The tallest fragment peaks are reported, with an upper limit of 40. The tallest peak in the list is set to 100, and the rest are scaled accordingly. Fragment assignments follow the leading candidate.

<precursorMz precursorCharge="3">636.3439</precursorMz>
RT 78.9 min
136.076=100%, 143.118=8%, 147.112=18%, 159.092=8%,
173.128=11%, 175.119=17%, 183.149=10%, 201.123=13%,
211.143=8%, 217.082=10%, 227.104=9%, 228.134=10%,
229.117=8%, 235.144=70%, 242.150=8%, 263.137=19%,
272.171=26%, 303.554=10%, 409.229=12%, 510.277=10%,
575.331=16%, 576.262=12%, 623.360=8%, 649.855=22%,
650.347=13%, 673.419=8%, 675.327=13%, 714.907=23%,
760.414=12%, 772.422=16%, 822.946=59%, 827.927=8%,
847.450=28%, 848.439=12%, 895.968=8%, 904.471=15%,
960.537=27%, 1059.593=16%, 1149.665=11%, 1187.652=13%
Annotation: 175.12 [y_1+]; 272.17 [y_2+]; 409.23 [y_3+]; 510.28 [y_4+]; 623.36 [y_5+]; 760.41 [y_6+]; 847.45 [y_7+]; 960.54 [y_8+]; 1059.59 [y_9+]; 1187.65 [y_10+]; 714.91 [y_12++]; 772.42 [y_13++]; 822.95 [y_14++]; 904.47 [y_15++]; 263.14 [b_2+]; 649.86 [y_11-NH3++]; 895.97 [y_15-NH3++]; 235.14 [a_2+]; 173.13 [internal-LS-CO]; 201.12 [internal-LS]; 217.08 [internal-TD]; 228.13 [internal-QV]; 229.12 [internal-DI]; 242.15 [internal-IQ]; 136.08 [immonium Y]
Candidate: VYTDIQQVLSHLTHPR
ID confidence: 0.99
Chemical formula: C85H135N25O25
Calculated monoisotopic mass: 1906.0061 Da
Precursor error: +2.0 ppm
Bonds covered: 14 of 15
Taxon: Bos taurus
Neutral mass: 1906.010 Da

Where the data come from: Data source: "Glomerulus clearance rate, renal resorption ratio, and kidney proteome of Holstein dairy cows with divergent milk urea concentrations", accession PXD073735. Material from Bos taurus was analysed. Sample conditions: strain: German Holstein; material: kidney cortex and medulla; medium: total mixed ration, 15% crude protein. Proteins were cut into peptides with trypsin. The instrument used was Q Exactive HF.